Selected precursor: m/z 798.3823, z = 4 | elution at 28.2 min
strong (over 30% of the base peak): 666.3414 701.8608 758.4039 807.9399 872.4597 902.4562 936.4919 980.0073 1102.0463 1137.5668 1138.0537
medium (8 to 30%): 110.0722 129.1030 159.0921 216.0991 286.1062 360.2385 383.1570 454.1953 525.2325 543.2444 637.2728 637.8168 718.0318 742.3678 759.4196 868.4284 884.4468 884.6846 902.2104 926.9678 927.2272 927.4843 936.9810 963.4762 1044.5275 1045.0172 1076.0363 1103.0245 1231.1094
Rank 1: ESSPAASTWADESQEVLAGTGERELGGN(+0.98)GRK
Certainty: good
Chemical formula: C131H208N40O53
Cleavages seen: 13 of 30
Neutral mass: 3189.500 Da
Order not fixed by the main ion series: E1-A6, S7-W9, G19-G27, G29-K31
Fragment matches: y15 2+ (758.4039), y14 2+ (701.8608), y13 2+ (666.3414), y17 2+ (872.4597), y16 2+ (807.9399), y22 2+ (1137.5668), y21 2+ (1102.0463), y18 2+ (936.4919), y19 2+ (980.0073), b5-H2O (454.1953), y4 3+ (159.0921), y1-H2O (129.1030), y3 (360.2385), b6-H2O (525.2325), b6 (543.2444), b3-H2O (286.1062), internal SQ (216.0991), y20 2+ (1044.5275), b4-H2O (383.1570), y18-H2O 2+ (927.4843)

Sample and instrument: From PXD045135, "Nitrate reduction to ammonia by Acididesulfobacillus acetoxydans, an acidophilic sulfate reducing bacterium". The sample derives from Acididesulfobacillus acetoxydans. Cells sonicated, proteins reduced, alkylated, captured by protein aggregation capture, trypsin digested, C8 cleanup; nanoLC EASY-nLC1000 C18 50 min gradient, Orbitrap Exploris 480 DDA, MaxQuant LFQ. Recorded for this sample: strain: DSM 29876; material: cells; medium: anoxic basal medium with glycerol and yeast extract; time: mid-exponential phase; treatment: nitrate as electron acceptor (20 mM nitrate). Proteolytic enzyme: trypsin. Acquisition details: instrument Orbitrap Exploris 480, fragmentation HCD.